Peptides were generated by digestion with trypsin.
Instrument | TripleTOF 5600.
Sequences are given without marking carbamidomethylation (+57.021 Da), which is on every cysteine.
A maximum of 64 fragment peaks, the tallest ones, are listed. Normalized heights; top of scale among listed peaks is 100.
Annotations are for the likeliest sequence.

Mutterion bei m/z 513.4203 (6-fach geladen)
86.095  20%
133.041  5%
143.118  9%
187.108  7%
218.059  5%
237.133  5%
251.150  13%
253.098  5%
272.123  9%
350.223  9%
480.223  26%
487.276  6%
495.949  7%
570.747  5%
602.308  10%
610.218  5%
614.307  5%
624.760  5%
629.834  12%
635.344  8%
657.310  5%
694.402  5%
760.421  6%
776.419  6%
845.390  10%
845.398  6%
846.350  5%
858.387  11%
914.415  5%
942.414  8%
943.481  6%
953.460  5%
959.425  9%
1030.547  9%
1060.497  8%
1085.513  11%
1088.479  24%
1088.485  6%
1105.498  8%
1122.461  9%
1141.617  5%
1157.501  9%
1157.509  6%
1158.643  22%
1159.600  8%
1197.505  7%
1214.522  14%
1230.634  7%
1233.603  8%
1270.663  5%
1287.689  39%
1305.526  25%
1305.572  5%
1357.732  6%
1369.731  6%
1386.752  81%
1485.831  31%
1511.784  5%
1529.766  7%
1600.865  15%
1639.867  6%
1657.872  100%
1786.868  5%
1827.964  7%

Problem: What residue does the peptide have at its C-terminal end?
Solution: Lysine, i.e. K.

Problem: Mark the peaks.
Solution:
- immonium L/I, 86.095
- internal-CG, 218.059
- internal-HV, 237.133
- b2, 251.150
- internal-GDV, 272.123
- b3, 350.223
- b8++, 480.223
- b4, 487.276
- y12+++, 495.949
- b5, 602.308
- b10++, 624.760
- y10-H2O++, 635.344
- y6, 760.421
- b7, 845.390
- b8-NH3, 942.414
- b8, 959.425
- b19-NH3++, 1085.513
- b9, 1088.479
- y9-NH3, 1141.617
- y9, 1158.643
- y10-NH3, 1270.663
- y10, 1287.689
- b11, 1305.526
- y11-NH3, 1369.731
- y11, 1386.752
- y12, 1485.831
- y13, 1600.865
- y14-H2O, 1639.867
- y14, 1657.872
- y16, 1827.964

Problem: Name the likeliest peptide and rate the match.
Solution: LHVHDENNECGIGDVVEIRECRPLSK [0.99]

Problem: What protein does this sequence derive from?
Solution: Small ribosomal subunit protein uS17 (rpsQ, P0AG65), residues 44 to 69.

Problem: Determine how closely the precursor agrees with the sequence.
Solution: The calculated m/z comes out at 513.4183, for an error of +3.9 ppm.

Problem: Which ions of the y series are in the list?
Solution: y6, y9, y10, y11, y12, y13, y14 and y16.

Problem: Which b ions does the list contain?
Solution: b2, b3, b4, b5, b7, b8, b9, b10 and b11.